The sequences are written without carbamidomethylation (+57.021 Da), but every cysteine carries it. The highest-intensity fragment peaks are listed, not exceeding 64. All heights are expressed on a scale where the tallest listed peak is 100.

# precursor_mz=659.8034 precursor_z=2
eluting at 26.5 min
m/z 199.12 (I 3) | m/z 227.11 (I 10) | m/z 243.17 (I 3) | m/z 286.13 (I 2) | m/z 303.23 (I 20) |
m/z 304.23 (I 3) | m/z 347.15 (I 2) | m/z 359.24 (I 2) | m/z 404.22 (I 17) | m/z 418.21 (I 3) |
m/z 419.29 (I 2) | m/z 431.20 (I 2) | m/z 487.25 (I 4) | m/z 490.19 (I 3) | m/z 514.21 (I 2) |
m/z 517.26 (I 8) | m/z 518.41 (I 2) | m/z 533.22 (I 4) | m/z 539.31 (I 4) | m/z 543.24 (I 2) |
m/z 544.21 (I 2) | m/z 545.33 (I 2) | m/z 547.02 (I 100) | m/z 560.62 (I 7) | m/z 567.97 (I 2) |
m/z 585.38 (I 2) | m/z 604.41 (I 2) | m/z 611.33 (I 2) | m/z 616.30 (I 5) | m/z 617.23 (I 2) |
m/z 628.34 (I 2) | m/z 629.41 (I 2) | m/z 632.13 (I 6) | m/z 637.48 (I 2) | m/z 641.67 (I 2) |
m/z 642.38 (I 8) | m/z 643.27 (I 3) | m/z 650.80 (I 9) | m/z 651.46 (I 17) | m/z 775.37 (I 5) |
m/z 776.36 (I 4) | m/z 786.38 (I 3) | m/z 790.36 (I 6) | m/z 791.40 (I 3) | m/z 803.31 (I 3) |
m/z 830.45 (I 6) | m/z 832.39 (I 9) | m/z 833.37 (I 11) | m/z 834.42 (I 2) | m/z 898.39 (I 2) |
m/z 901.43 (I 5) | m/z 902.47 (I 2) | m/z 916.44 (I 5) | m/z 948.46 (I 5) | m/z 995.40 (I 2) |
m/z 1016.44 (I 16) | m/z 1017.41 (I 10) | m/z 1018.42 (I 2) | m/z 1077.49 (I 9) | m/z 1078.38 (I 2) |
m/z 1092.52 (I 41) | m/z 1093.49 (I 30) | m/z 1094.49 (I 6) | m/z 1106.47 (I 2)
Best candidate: PEPYGLEDDQR [99%]
Chemical formula: C56H83N15O22 | Termini: one end was not made by the enzyme
Fragment assignments: {"199.12": "a2", "227.11": "b2", "286.13": "y2-NH3", "303.23": "y2", "418.21": "y3", "487.25": "b4", "533.22": "y4", "544.21": "b5", "547.02": "y9++", "629.41": "a6", "650.80": "precursor-H2O++", "775.37": "y6", "786.38": "b7", "832.39": "y7", "901.43": "b8", "902.47": "b8 isotope", "995.40": "y8", "1016.44": "b9", "1017.41": "b9 isotope", "1092.52": "y9", "1093.49": "y9 isotope"}

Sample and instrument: Conditions of this sample: run type: standard; material: synthetic tryptic peptide pool. Mass spectrometer: Orbitrap Fusion ETD. Fragmentation method: CID. Expect fragment mass errors of up to 0.5 m/z. The peptides are synthetic standards.